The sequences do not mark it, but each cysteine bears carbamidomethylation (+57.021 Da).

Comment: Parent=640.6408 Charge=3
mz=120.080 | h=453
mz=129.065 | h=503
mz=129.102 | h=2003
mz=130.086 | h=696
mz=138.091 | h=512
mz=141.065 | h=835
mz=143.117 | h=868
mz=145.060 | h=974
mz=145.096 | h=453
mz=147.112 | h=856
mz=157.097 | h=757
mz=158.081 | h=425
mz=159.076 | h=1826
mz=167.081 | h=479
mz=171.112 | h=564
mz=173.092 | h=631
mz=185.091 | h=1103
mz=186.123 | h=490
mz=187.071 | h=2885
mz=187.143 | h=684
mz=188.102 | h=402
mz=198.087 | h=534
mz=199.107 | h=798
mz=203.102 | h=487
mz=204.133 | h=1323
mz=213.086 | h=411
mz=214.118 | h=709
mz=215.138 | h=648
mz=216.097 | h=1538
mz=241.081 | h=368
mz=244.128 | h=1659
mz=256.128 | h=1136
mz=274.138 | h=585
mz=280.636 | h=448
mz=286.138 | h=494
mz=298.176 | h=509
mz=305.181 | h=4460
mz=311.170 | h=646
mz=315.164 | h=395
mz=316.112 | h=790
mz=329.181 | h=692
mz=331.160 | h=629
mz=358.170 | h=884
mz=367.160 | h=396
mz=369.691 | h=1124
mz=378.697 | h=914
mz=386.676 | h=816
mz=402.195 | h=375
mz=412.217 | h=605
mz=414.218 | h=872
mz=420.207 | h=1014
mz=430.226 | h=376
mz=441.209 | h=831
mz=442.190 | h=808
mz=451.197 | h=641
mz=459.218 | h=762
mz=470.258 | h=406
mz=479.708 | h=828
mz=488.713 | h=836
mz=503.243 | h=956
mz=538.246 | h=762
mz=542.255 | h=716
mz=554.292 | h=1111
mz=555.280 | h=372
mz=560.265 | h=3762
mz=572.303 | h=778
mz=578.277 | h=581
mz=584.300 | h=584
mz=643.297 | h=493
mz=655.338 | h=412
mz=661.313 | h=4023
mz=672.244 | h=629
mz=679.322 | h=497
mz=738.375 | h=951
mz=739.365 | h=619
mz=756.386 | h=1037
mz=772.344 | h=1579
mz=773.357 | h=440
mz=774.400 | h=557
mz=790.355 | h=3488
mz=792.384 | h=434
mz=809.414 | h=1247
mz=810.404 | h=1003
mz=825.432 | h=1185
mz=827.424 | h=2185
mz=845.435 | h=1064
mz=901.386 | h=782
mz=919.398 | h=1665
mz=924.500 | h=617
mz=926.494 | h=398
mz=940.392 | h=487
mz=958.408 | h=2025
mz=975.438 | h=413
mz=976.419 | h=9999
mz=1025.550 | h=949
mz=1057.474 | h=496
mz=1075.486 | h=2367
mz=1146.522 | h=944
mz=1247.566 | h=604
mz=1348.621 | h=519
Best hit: SGVNTLTTAVGEETGTN[-17.0265]TGK
Estimated probability: 0.75
Observed mass: 1918.901 Da
Assignments: 129.102 -> y1-H2O | 130.086 -> y1-NH3 | 141.065 -> int. TG-H2O | 143.117 -> int. AV-CO | 145.060 -> b2 | 145.096 -> int. TA-CO | 147.112 -> y1 | 157.097 -> int. GV | 159.076 -> int. TG | 171.112 -> int. AV | 173.092 -> int. TA | 185.091 -> int. TT-H2O | 186.123 -> y2-H2O | 187.071 -> int. GE | 187.143 -> int. TL-CO | 188.102 -> int. NT-CO | 198.087 -> int. NT-H2O | 203.102 -> int. TT | 204.133 -> y2 | 214.118 -> int. VN | 215.138 -> int. TL | 216.097 -> int. NT | 244.128 -> b3 | 256.128 -> int. TTA-H2O | 274.138 -> int. TTA | 280.636 -> y6^2 | 286.138 -> int. VGE | 305.181 -> y3 | 311.170 -> int. NTL-H2O | 315.164 -> int. VNT | 316.112 -> int. GEE | 329.181 -> int. NTL | 331.160 -> y7^2 | 358.170 -> b4 | 386.676 -> y8-H2O^2 | 402.195 -> y4 | 430.226 -> int. NTLT | 441.209 -> b5-H2O | 442.190 -> b5-NH3 | 451.197 -> y9-H2O^2 | 459.218 -> b5 | 479.708 -> y10-H2O^2 | 488.713 -> y10^2 | 503.243 -> y5 | 538.246 -> y11^2 | 542.255 -> y6-H2O | 554.292 -> b6-H2O | 555.280 -> b6-NH3 | 560.265 -> y6 | 572.303 -> b6 | 643.297 -> y7-H2O | 655.338 -> b7-H2O | 661.313 -> y7 | 756.386 -> b8-H2O | 772.344 -> y8-H2O | 774.400 -> b8 | 790.355 -> y8 | 827.424 -> b9-H2O | 845.435 -> b9 | 901.386 -> y9-H2O | 919.398 -> y9 | 926.494 -> b10-H2O | 958.408 -> y10-H2O | 976.419 -> y10 | 1057.474 -> y11-H2O | 1075.486 -> y11 | 1146.522 -> y12 | 1247.566 -> y13 | 1348.621 -> y14

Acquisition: Sample source (organism): Nitrososphaera viennensis EN76. Experimental condition: strain: EN76; material: membrane protein complex (ammonia monooxygenase band); treatment: DSSO cross-linking; medium: freshwater medium with ammonium chloride and pyruvate, continuous culture; extract: DDM membrane extract, BN-PAGE band 7. The proteins underwent trypsin digestion. Instrument and fragmentation method: Q Exactive HF, HCD.